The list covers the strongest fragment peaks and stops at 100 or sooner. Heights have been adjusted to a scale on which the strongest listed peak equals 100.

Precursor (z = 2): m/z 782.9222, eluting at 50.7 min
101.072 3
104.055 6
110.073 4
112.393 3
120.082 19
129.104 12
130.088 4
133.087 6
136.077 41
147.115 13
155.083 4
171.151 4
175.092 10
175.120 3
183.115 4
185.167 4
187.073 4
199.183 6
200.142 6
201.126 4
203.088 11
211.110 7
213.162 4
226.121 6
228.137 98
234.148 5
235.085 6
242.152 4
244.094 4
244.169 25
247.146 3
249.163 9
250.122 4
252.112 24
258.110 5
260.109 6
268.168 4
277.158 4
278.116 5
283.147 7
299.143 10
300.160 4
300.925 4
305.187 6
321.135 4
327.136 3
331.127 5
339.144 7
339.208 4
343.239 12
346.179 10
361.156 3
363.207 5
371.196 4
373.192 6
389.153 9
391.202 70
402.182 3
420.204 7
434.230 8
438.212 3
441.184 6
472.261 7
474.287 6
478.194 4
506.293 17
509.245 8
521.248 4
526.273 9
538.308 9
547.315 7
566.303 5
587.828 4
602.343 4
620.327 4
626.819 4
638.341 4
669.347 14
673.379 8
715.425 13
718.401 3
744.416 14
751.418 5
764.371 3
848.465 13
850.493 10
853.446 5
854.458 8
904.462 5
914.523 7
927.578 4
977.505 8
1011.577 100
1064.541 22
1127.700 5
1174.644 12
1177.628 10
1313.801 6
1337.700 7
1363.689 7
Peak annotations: 147.115 -> y1, 343.239 -> y3, 602.343 -> y5, 673.379 -> y6, 744.416 -> y7, 914.523 -> y9, 1011.577 -> y10, 506.293 -> y10(2+), 1174.644 -> y11, 587.828 -> y11(2+), 1337.700 -> y12, 228.137 -> b2, 391.202 -> b3, 129.104 -> y1-18, 130.088 -> y1-17, 211.110 -> b2-17, 373.192 -> b3-18, 200.142 -> a2, 363.207 -> a3, 155.083 -> PG internal, 242.152 -> GIA internal, 250.122 -> NY-28 internal, 268.168 -> PGI internal, 278.116 -> NY internal, 299.143 -> YY-28 internal, 327.136 -> YY internal, 339.208 -> PGIA internal, 441.184 -> NYY internal, 538.308 -> PGIAAQ internal, 101.072 -> Q immonium, 104.055 -> M immonium, 136.077 -> Y immonium
Proposed peptides: {"INYYPGIAAQMPVK": "secure, 99%"}
Matched intensity: 52%
Backbone bonds with an ion: 9 of 13
Measured neutral mass: 1563.830 Da
Likely interfering peptide: MAGELSEGMILSAEK [z=2] - 203.088 -> b2, 260.109 -> b3, 389.153 -> b4, 434.230 -> y4, 547.315 -> y5, 848.465 -> y8, 977.505 -> y9, 1064.541 -> y10, 1177.628 -> y11, 1363.689 -> y13

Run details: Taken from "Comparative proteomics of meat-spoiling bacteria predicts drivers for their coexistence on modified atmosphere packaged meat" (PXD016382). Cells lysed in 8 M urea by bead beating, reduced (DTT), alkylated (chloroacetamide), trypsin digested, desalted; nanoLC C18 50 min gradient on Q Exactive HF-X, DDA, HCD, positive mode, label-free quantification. Recorded for this sample: material: bacterial cells; medium: meat simulation medium; time: exponential growth phase. Protease used: trypsin. Peptides were fragmented with HCD and the spectra were recorded on Q Exactive HF-X.